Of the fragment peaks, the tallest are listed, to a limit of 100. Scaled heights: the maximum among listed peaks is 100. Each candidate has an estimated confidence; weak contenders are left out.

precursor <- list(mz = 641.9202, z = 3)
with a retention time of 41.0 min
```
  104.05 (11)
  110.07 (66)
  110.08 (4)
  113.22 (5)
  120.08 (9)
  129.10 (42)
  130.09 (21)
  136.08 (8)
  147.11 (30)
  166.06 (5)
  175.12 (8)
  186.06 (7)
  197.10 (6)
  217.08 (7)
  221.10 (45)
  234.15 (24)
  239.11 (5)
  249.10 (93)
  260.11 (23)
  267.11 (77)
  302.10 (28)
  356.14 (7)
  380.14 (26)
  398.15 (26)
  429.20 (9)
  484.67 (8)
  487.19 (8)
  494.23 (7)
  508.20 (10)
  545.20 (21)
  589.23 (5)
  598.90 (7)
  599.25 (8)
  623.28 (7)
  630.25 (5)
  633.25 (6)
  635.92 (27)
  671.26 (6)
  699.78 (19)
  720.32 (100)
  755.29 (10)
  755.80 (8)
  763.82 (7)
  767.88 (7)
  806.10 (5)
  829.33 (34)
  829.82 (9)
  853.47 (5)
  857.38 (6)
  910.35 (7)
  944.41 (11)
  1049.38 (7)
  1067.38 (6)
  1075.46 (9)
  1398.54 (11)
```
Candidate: EHMQYC[Carbamidomethyl]MSHPEEMSK
Assignment confidence: 99%
Alternative assignments: none close
Chemical formula: C78H118N22O27S4
Calculated mass: 1922.7420 Da
Error: -1.7 ppm
Protein match: Vesicle-associated membrane protein 727 (VAMP727, Q9M376)
Location: 135-149
Protein's organism: Arabidopsis thaliana
Precursor neutral mass: 1922.739 Da
Order not fixed by the main ion series: E1-H2, Y5-C6, E12-M13
Peak annotations: y1 = 147.11, y2 = 234.15, y4 = 494.23, y5 = 623.28, y6 = 720.32, y7 = 857.38, y7 2+ = 429.20, y8 = 944.41, y9 = 1075.46, y11 = 1398.54, y11 2+ = 699.78, y12 2+ = 763.82, y13 2+ = 829.33, b2 = 267.11, b3 = 398.15, b8 = 1067.38, y1-H2O = 129.10, y1-NH3 = 130.09, y12-NH3 2+ = 755.29, b2-H2O = 249.10, b3-H2O = 380.14, b4-H2O = 508.20, b5-H2O = 671.26, b8-H2O = 1049.38, a2 = 239.11, p-H2O 3+ = 635.92, int(MQ) = 260.11, int(PEE) = 356.14, int(PEEM) = 487.19, imm M = 104.05, imm H = 110.07, imm Y = 136.08

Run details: Organism of origin: Arabidopsis thaliana. Sample details: strain: Columbia-0; genotype: wild type. Digestion of the proteins employed trypsin. Instrument and fragmentation method: Q Exactive HF, HCD.